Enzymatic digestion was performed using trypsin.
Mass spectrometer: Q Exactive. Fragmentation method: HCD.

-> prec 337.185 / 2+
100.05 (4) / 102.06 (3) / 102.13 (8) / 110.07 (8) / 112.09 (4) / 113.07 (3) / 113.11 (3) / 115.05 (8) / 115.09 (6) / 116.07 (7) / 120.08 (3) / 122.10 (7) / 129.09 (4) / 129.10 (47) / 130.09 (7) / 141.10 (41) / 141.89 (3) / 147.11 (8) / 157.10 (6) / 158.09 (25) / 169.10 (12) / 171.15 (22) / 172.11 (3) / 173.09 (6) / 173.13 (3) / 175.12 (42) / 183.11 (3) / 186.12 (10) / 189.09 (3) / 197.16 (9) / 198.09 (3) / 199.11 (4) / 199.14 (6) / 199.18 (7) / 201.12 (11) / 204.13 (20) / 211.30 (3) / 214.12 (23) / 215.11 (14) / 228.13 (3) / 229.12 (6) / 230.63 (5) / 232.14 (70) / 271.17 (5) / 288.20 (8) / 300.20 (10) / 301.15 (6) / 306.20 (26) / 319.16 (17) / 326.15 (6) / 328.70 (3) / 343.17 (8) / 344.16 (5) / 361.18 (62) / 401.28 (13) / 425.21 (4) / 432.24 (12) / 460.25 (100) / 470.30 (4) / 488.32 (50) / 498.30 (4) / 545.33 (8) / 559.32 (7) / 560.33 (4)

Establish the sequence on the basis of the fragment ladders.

Precursor record: m/z 337.185 | charge 2+ | neutral mass 672.355 Da.

Start at 19.018 (water plus a proton) and follow the y series from the C-terminus:
y1 175.12: +156.10 = R
y2 232.14: +57.02 = G
y3 361.18: +129.04 = E
y4 460.25: +99.07 = V
y5 559.32: +99.07 = V
Mass difference, last y ion to MH+: 114.04 = possibly N, or G + G

Series: b; read from: N-terminus; start: a proton (1.007):
b(n) 115.05: +114.04 = possibly N, or G + G
b(n) 214.12: +99.07 = V

That gives [114.04]VVEGR; these steps do not settle the rest.

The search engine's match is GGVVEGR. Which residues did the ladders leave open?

GG weighs 114.043, for the gap of 114.04.
Total: 672.355 Da calculated, 672.355 Da from the precursor.

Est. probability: 0.95
Marked peaks: immonium E (102.06); immonium R-17 (112.09); b2 (115.05); int(GV-28) (129.10); int(GV) (157.10); y1-17 (158.09); int(VV-28) (171.15); y1 (175.12); a3 (186.12); int(VV) (199.14); int(VE-28) (201.12); b3 (214.12); y2-17 (215.11); int(VE) (229.12); y4^2 (230.63); y2 (232.14); y3-18 (343.17); y3-17 (344.16); y3 (361.18); y4 (460.25); y5 (559.32)